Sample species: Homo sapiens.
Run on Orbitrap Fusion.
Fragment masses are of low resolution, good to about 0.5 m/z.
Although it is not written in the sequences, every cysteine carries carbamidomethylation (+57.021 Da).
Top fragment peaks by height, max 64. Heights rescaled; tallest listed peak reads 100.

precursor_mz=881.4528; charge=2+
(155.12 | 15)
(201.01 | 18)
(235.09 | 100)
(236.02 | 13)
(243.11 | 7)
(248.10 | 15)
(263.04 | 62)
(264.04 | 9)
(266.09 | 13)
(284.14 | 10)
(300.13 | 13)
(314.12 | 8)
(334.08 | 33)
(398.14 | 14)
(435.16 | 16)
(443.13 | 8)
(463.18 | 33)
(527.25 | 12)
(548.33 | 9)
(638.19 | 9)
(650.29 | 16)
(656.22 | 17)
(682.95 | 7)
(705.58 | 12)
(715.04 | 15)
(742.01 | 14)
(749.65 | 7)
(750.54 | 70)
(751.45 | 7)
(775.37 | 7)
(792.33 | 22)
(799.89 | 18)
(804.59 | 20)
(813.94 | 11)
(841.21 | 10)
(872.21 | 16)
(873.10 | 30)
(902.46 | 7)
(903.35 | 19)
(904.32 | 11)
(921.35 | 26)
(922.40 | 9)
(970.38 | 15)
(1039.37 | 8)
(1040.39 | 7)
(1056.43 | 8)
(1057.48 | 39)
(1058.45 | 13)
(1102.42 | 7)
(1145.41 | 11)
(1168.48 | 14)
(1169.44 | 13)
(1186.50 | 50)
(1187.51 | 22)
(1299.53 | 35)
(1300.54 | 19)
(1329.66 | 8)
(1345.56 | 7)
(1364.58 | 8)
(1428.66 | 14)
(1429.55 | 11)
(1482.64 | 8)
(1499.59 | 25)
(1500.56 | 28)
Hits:
1) YVAEIEK[+8.0142]EK[+8.0142]EENEK[+8.0142] (99%)
Calculated monoisotopic mass: 1760.8895 Da | Mass error: +0.9 ppm | Explained intensity: 75% | Source protein: Proteasome subunit alpha type-7 (PSMA7, O14818) | Observed mass: 1760.891 Da
Annotation: a2 (235.09); y12²⁺ (750.54); b2 (263.04); y9 (1186.50); y8 (1057.48); y10 (1299.53); b3 (334.08); b4 (463.18); y12 iso1 (1500.56); y7 (921.35); y12 (1499.59); y6 (792.33); y9 iso1 (1187.51); y7-H2O (903.35); y10 iso1 (1300.54); y13²⁺ (799.89); y5 (656.22); a4 (435.16); y10²⁺ (650.29); p-H2O²⁺ (872.21); y1 (155.12); y11²⁺ (715.04); b8 (970.38); y11 (1428.66); y9-H2O (1168.48); y3 (398.14); y2-H2O (266.09); y8 iso1 (1058.45); y4 (527.25); y11 iso1 (1429.55); y2 (284.14); y5-H2O (638.19); y7 iso1 (922.40); y8-H2O (1039.37); y12-NH3 (1482.64); b11 (1364.58); y6-NH3 (775.37); b11²⁺ (682.95)